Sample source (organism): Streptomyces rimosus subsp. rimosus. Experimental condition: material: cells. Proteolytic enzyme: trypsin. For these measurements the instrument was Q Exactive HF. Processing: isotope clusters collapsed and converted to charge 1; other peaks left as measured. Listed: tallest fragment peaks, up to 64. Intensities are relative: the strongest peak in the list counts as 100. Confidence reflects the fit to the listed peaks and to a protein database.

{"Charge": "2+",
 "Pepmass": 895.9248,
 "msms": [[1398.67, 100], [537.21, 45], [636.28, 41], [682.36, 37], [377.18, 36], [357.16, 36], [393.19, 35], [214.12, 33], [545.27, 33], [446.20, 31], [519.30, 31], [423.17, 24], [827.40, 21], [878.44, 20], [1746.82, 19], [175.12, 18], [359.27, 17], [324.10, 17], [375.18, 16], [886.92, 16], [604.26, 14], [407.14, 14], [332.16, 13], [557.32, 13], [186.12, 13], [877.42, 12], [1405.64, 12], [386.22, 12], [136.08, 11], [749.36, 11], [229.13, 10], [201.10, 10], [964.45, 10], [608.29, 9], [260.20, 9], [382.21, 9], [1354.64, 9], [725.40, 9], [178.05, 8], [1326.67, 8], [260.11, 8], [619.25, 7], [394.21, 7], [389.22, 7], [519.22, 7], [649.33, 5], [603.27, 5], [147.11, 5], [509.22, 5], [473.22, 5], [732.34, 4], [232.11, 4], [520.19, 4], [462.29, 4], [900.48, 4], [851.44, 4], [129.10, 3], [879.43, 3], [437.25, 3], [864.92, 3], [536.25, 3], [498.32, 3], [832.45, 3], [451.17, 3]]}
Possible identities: {"TQRPAGTDVTAGGADW(diox)R": 0.40}
What each peak is:
1398.67 b(15)
393.19 y(2)
827.40 b(8)
175.12 y(1)
375.18 y(2)-H2O
886.92 parent-H2O(2+)
1405.64 y(14)
386.22 b(3)
964.45 y(9)
619.25 y(5)-NH3